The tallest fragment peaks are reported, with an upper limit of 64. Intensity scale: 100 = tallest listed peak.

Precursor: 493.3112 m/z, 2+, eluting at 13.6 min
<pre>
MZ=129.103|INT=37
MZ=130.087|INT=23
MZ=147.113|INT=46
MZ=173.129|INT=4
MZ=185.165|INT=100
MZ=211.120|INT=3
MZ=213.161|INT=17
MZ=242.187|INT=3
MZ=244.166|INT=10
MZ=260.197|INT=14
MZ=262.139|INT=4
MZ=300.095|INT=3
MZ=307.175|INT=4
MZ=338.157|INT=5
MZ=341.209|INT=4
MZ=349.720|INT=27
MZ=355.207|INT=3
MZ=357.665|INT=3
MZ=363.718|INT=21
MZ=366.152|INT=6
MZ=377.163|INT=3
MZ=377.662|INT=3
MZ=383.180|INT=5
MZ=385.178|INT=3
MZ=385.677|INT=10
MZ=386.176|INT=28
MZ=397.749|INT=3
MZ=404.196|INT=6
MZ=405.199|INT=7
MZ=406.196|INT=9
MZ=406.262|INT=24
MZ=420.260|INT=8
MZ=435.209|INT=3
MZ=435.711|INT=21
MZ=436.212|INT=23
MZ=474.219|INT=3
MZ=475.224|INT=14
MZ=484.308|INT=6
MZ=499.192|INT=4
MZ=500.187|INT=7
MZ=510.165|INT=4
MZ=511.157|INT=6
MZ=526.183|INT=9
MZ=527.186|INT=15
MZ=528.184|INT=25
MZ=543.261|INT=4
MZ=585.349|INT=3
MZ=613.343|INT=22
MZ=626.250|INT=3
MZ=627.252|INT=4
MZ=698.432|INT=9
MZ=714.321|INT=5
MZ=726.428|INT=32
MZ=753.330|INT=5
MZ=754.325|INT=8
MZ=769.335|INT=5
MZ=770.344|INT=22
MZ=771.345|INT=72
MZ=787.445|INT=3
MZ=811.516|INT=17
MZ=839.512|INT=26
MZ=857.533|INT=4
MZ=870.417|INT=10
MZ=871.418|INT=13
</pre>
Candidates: {"ARKQEIIK": "90%"}
Molecular formula: C43H80N14O12 | Error: -0.2 ppm | Share of listed intensity explained: 32% | Backbone bonds with an ion: 3 of 7 | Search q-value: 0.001
What each peak is: 129.103 [y1-H2O] | 130.087 [y1-NH3] | 147.113 [y1] | 211.120 [b2-NH3] | 242.187 [y2-H2O] | 260.197 [y2] | 307.175 [b5²⁺] | 355.207 [b6-NH3²⁺] | 363.718 [b6²⁺] | 420.260 [b7²⁺] | 585.349 [a5] | 613.343 [b5] | 698.432 [a6] | 726.428 [b6] | 811.516 [a7] | 839.512 [b7]

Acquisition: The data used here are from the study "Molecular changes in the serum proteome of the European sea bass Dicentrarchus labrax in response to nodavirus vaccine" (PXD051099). Taxon: Dicentrarchus labrax. The sample: material: blood serum. The proteins had been digested by trypsin. Spectra were acquired on Orbitrap Exploris 480.